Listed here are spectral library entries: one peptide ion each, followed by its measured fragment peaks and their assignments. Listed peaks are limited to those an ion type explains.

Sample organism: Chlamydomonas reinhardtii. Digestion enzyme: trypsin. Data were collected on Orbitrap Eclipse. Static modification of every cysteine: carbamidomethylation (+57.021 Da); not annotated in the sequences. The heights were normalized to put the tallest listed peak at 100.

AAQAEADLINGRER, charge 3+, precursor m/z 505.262
(175.119; 3) "y1"
(183.076; 4) "internal-AE-18"
(200.103; 5) "internal-AQ"
(201.087; 2) "internal-AE"
(243.145; 1) "a3"
(271.140; 10) "b3"
(316.167; 2) "y5^2"
(342.177; 4) "b4"
(372.709; 5) "y6^2"
(429.251; 22) "y7^2"
(457.904; 15) "y12^3"
(471.220; 1) "b5"
(481.583; 5) "y13^3"
(486.765; 12) "y8^2"
(499.587; 3) "precursor-17^3"
(522.283; 27) "y9^2"
(577.799; 5) "y10-18^2"
(586.805; 40) "y10^2"
(613.318; 1) "y5-18"
(613.812; 1) "y11-17^2"
(614.301; 3) "y5-17"
(622.323; 100) "y11^2"
(631.327; 1) "y5"
(677.347; 7) "y12-18^2"
(677.840; 29) "y12-17^2"
(686.352; 48) "y12^2"
(721.871; 6) "y13^2"
(727.384; 2) "y6-17"
(1026.532; 1) "y9-17"
P(correct): 99%

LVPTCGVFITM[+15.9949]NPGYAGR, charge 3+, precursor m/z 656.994
(185.165; 64) "a2"
(232.140; 13) "y2"
(303.177; 11) "y3"
(310.661; 35) "y6^2"
(317.128; 12) "internal-CGV"
(359.139; 15) "internal-PTC"
(363.133; 13) "internal-TM[+15.9949]N"
(466.240; 14) "y4"
(491.724; 26) "y9^2"
(515.229; 34) "internal-PTCGV"
(523.262; 35) "y5"
(620.315; 100) "y6"
(662.297; 33) "internal-PTCGVF"
(734.359; 61) "y7"
(878.910; 27) "y16^2"
(881.390; 12) "y8"
(982.439; 30) "y9"
P(correct): 99%